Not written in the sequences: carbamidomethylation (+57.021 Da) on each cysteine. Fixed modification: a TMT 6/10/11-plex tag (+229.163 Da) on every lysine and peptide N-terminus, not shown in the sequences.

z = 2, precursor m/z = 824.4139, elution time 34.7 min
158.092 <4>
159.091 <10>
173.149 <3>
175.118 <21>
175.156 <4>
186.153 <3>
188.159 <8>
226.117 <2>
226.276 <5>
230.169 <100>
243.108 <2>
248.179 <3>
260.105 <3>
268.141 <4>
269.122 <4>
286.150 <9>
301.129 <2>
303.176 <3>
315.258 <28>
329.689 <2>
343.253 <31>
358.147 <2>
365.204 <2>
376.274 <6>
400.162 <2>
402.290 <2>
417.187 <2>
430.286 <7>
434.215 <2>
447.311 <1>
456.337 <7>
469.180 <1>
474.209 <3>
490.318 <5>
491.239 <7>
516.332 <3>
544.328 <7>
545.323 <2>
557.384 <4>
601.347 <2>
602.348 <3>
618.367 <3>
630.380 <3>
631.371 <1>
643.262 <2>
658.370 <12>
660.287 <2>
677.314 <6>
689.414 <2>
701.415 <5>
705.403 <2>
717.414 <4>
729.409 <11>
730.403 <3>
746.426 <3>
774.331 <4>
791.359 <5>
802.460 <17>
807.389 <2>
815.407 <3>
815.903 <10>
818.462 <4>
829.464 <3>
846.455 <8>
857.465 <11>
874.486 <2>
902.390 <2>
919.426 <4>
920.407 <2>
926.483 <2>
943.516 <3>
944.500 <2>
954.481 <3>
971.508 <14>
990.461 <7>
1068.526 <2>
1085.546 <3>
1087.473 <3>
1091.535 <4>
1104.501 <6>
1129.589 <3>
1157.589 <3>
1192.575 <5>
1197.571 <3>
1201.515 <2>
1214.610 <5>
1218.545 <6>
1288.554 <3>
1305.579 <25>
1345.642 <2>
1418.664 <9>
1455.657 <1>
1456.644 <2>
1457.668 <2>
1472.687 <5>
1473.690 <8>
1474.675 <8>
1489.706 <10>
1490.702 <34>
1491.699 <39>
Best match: LSNNAQNWGMQR
Probability: 0.99
Intensity explained: 62%
From protein: Bifunctional 3'-phosphoadenosine 5'-phosphosulfate synthase 1 (PAPSS1, O43252)
Location: 13-24
Taxon: Homo sapiens
Observed mass: 1646.813 Da
Order not shown by the fragments: none
Assignments: 175.118 = y1, 303.176 = y2, 434.215 = y3, 491.239 = y4, 677.314 = y5, 791.359 = y6, 919.426 = y7, 990.461 = y8, 1104.501 = y9, 1218.545 = y10, 1305.579 = y11, 343.253 = b1, 430.286 = b2, 544.328 = b3, 658.370 = b4, 729.409 = b5, 857.465 = b6, 971.508 = b7, 1157.589 = b8, 1214.610 = b9, 1345.642 = b10, 1473.690 = b11, 158.092 = y1-NH3, 286.150 = y2-NH3, 417.187 = y3-NH3, 474.209 = y4-NH3, 660.287 = y5-NH3, 774.331 = y6-NH3, 902.390 = y7-NH3, 1087.473 = y9-NH3, 1201.515 = y10-NH3, 1288.554 = y11-NH3, 954.481 = b7-NH3, 1197.571 = b9-NH3, 315.258 = a1, 402.290 = a2, 516.332 = a3, 630.380 = a4, 701.415 = a5, 943.516 = a7, 1129.589 = a8, 815.407 = precursor-H2O++, 815.903 = precursor-NH3++, 243.108 = int(QN), 260.105 = int(MQ), 301.129 = int(NW), 358.147 = int(NWG), 159.091 = imm. W, 230.169 = whole tag

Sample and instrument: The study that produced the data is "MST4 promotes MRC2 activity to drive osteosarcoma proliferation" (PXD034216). This one is from Homo sapiens. Experimental condition: strain: SaOS-2; material: osteosarcoma cells; tmt mix: MST4 overexpression and empty vector control, three replicates each. Protease for the digest: trypsin. These are HCD spectra acquired on Orbitrap Fusion.